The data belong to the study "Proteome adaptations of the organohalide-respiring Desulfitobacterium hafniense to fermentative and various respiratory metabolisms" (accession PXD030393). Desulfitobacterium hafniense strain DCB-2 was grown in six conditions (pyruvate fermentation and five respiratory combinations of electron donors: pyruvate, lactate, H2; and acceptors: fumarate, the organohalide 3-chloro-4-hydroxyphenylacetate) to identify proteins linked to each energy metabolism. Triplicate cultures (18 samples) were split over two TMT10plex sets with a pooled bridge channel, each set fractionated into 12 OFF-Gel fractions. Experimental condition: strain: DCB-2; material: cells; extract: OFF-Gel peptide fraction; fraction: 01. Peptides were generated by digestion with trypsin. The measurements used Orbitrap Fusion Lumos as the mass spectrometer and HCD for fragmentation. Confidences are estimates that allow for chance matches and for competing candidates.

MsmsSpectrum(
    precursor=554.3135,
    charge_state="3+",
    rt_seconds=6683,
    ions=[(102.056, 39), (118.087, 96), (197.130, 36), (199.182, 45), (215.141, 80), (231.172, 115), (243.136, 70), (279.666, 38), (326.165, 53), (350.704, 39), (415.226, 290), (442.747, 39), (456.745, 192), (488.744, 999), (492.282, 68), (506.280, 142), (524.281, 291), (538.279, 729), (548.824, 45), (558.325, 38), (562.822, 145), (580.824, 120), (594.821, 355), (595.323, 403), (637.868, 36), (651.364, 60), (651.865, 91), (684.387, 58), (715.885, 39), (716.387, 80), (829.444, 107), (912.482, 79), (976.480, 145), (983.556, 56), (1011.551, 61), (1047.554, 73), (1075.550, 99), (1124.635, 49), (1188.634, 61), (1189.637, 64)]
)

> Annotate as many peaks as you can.
  102.06 Imm-E
  118.09 y(1)
  215.14 int IE-CO
  231.17 y(2)
  243.14 int IE
  279.67 b(3)++
  350.70 b(5)++
  415.23 b(6)++
  488.74 b(7)++
  538.28 b(8)++
  558.33 b(3)
  594.82 b(9)++
  595.32 b(9)++ isotope
  651.36 b(10)++
  651.87 b(10)++ isotope
  715.89 b(11)++
  829.44 b(6)
  912.48 b(7)-CH4SO
  976.48 b(7)
  1011.55 b(8)-CH4SO
  1047.55 a(8)
  1075.55 b(8)
  1124.64 b(9)-CH4SO
  1188.63 b(9)
  1189.64 b(9) isotope

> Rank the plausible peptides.
[TMT6plex]-RGDAAEM[Oxidation]VLIELV
Chance of being right: 99%